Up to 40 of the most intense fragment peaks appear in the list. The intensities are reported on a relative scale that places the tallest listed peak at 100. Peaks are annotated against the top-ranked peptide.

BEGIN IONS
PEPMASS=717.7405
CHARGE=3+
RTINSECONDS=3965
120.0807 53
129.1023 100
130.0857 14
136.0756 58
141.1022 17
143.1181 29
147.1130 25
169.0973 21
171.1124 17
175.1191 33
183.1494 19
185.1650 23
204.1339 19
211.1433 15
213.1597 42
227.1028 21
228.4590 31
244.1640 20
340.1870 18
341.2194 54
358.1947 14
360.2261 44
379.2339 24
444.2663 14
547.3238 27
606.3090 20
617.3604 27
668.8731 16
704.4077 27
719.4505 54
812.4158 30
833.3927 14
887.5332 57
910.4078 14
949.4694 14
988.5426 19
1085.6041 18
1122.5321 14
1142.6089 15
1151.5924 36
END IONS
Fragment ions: 147.1130 (y1), 244.1640 (y2), 341.2194 (y3), 171.1124 (y3(2+)), 719.4505 (y7), 360.2261 (y7(2+)), 887.5332 (y9), 444.2663 (y9(2+)), 812.4158 (b8), 1151.5924 (b11), 129.1023 (y1-H2O), 130.0857 (y1-NH3), 340.1870 (int(LPE)), 379.2339 (int(LPAP)), 547.3238 (int(PAPPAL))
Suggested sequence: KLPEGESAPLELPAPPALPPK (90%)
Modified residues: none | Chemical formula: C100H163N23O29 | Bonds covered: 7 of 20 | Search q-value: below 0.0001 | Taxon: Homo sapiens | Residues the ladder does not order: K1-A8, P9-E11, P13-A14, P15-L18

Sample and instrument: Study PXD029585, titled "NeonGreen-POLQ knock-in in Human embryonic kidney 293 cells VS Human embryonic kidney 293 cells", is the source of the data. The sample originates from Homo sapiens. Recorded for this sample: strain: HEK-293T; material: nuclear extract; extract: mNeonGreen-Trap immunoprecipitation. Protease for the digest: trypsin. Acquisition details: instrument Orbitrap Exploris 480, fragmentation HCD.